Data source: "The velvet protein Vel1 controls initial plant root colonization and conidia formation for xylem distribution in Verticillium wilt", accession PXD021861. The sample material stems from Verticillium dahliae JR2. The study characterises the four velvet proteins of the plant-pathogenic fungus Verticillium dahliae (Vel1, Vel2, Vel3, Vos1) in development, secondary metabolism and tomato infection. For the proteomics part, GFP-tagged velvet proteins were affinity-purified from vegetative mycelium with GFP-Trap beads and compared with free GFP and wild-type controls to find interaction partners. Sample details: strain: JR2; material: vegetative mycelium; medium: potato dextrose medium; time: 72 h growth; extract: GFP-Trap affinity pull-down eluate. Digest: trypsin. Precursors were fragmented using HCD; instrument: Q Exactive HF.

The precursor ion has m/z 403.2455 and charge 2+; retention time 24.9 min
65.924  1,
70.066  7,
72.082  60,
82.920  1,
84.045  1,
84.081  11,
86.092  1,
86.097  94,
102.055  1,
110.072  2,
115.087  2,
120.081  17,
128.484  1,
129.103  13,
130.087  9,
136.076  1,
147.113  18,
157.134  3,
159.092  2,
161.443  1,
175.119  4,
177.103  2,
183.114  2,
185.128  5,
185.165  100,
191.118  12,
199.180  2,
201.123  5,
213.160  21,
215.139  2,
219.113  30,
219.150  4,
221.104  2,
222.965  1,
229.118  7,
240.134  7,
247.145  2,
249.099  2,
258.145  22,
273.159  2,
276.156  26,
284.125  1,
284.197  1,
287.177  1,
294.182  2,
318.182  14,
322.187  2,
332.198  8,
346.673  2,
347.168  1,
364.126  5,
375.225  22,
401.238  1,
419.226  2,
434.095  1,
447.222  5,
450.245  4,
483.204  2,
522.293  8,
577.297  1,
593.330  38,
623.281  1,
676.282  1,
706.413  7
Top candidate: VIAFVEK
Confidence: weak, 50%
Also possible: VLAFVEK, weak, 50%
The I/L forms fit the peaks equally well.
Precursor neutral mass: 804.476 Da
Matched peaks (top candidate):
| m/z | ion |
|---|---|
| 185.165 | a2 |
| 86.097 | L/I immonium |
| 72.082 | V immonium |
| 593.330 | y5 |
| 219.113 | int(AF) |
| 276.156 | y2 |
| 258.145 | y2-H2O |
| 375.225 | y3 |
| 213.160 | b2 |
| 147.113 | y1 |
| 120.081 | F immonium |
| 318.182 | int(AFV) |
| 129.103 | y1-H2O |
| 191.118 | int(AF-CO) |
| 84.081 | K-NH3 immonium |
| 130.087 | y1-NH3 |
| 522.293 | y4 |
| 332.198 | int(IAF) |
| 706.413 | y6 |
| 229.118 | int(VE) |
| 447.222 | int(AFVE) |
| 185.128 | int(IA) |
| 201.123 | int(VE-CO) |
| 219.150 | int(FV-CO) |
| 157.134 | int(IA-CO) |
| 247.145 | int(FV) |
| 84.045 | E-H2O immonium |
| 102.055 | E immonium |
| 284.197 | b3 |